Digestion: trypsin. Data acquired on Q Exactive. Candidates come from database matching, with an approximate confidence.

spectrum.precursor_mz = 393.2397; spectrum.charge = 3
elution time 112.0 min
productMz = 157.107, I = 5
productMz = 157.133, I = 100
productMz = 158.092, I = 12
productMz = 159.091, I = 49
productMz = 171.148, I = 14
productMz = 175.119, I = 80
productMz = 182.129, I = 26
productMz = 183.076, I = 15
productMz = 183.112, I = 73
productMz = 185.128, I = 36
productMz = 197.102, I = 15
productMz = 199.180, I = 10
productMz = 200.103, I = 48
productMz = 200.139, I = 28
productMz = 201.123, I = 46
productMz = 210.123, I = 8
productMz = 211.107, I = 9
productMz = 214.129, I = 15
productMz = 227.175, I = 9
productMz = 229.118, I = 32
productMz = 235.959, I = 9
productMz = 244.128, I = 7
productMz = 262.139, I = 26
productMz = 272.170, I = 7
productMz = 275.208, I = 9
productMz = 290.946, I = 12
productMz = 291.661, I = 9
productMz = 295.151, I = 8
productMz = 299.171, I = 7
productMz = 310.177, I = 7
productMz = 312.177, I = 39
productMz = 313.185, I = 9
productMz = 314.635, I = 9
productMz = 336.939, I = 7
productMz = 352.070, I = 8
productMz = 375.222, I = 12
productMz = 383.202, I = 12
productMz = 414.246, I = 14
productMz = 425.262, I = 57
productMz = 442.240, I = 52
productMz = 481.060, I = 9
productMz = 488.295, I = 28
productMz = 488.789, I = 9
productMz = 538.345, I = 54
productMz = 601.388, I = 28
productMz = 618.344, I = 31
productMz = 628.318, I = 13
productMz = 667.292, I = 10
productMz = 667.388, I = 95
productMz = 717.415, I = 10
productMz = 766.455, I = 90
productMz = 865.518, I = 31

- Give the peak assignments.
  157.133 (a2) | 667.388 (y5) | 766.455 (y6) | 175.119 (y1) | 425.262 (y3) | 538.345 (y4) | 200.103 (AQ internal) | 201.123 (VE-CO internal) | 312.177 (y2) | 185.128 (b2) | 229.118 (VE internal) | 865.518 (y7) | 375.222 (y6-NH3^2) | 158.092 (y1-NH3) | 199.180 (LL-CO internal) | 227.175 (LL internal) | 313.185 (b3) | 211.107 (VE-H2O internal) | 295.151 (y2-NH3) | 299.171 (AQV internal) | 157.107 (y1-H2O)

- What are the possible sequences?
  LAQVVELLHR
P(correct): 99%
Apparently also in the isolation window: GRVEWVEVDLDKK, 4+, precursor 393.97. Ions: 214.129 (b2) | 275.208 (y2) | 442.240 (b4) | 618.344 (y5) | 628.318 (b5) | 717.415 (y6)